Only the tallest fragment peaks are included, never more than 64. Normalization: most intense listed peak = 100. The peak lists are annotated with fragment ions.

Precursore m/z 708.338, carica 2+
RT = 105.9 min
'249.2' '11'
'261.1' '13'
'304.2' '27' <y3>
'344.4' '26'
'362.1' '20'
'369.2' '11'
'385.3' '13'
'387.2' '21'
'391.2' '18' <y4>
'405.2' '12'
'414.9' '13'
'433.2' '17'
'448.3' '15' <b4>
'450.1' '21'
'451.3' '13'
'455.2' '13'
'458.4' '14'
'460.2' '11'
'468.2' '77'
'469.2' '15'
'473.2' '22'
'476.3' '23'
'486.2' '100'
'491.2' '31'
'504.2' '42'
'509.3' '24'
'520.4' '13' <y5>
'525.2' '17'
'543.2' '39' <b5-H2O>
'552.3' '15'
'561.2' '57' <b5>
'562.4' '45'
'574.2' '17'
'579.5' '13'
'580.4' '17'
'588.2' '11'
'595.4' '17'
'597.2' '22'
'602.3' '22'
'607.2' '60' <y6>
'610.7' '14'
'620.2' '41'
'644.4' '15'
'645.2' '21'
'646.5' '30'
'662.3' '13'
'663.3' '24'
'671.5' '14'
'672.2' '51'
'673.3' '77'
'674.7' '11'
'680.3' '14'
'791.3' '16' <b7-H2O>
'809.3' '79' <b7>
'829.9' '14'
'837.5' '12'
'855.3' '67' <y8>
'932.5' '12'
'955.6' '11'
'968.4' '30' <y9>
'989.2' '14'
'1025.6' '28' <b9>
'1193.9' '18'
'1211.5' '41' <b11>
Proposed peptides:
1. AQTFLFTSESVGE - good
PTMs: none; Bond coverage: 7 of 12; Measured neutral mass: 1414.661 Da; Residues whose order the peaks leave open: A1-F4, F6-T7, G12-E13

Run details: The sample comes from Schizosaccharomyces pombe OY26. Conditions of this sample: strain: oy26; material: whole cell lysate; extract: in-gel digest with GluC. Digestion of the proteins employed Glu-C. Run on LTQ Orbitrap Elite, fragmented with CID. Low-resolution MS/MS; allow 0.5 m/z on fragment masses.